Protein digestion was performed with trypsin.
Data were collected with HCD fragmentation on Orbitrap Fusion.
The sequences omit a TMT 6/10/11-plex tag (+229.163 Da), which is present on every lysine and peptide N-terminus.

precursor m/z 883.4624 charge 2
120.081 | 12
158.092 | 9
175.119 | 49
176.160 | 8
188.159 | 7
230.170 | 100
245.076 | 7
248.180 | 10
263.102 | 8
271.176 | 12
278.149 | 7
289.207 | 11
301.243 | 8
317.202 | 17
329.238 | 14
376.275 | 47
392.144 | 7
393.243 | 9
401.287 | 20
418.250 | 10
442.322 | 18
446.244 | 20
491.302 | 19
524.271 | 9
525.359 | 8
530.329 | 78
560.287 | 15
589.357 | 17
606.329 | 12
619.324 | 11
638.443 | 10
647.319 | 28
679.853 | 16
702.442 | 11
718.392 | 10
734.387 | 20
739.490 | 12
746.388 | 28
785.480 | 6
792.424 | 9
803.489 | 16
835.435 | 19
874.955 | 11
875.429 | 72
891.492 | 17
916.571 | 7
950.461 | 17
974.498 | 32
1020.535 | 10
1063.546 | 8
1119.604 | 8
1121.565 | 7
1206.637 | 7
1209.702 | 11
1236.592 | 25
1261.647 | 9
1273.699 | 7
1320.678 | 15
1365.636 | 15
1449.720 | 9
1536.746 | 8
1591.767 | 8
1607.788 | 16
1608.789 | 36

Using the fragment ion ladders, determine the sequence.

The 2+ precursor at m/z 883.4624 corresponds to a neutral mass of 1764.910 Da.

y ions, from the C-terminus, starting at water plus a proton (19.018):
y1 175.119: +156.101 = R
y3 401.287: +226.168 = perhaps L/I + L/I
y4 530.329: +129.042 = E
y6 792.424: +262.095 = a gap that could be D + F, or M + M
y7 891.492: +99.068 = V
y8 1020.535: +129.043 = E
y9 1119.604: +99.069 = V
y10 1206.637: +87.033 = S
y11 1320.678: +114.041 = N
y12 1449.720: +129.042 = E
What is left from the last y ion to MH+: 316.20 = S with the terminal +229.16

Reading from the N-terminal end, the b series starts at a proton (1.007):
b1 317.202: +316.195 = S with the terminal +229.16
b2 446.244: +129.042 = E
b3 560.287: +114.043 = N
b4 647.319: +87.032 = S
b5 746.388: +99.069 = V
b6 875.429: +129.041 = E
b7 974.498: +99.069 = V
b8 1121.565: +147.067 = F
b9 1236.592: +115.027 = D
b10 1365.636: +129.044 = E
MH+ - H2O - last b ion: 382.27 = an open gap

Putting the steps together: SENSVEVFDE[226.168 Da]R. This is not a full sequence.

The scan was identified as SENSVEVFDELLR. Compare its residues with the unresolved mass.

The gap of 226.168 is LL, calculated 226.168.
Peptide mass: 1764.910 Da (calculated).

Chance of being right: 99%
Matched peaks: 230.170 is tag ion, 530.329 is y4, 875.429 is b6, 175.119 is y1, 974.498 is b7, 647.319 is b4, 746.388 is b5, 1236.592 is b9, 401.287 is y3, 446.244 is b2, 317.202 is b1, 891.492 is y7, 1365.636 is b10, 560.287 is b3, 1320.678 is y11, 120.081 is F immonium, 271.176 is y2-NH3, 289.207 is a1, 619.324 is a4, 874.955 is p-NH3 2+, 418.250 is a2, 1020.535 is y8, 718.392 is a5, 792.424 is y6, 158.092 is y1-NH3, 1449.720 is y12, 1119.604 is y9, 263.102 is FD internal, 1121.565 is b8, 1206.637 is y10, 245.076 is DE internal, 392.144 is FDE internal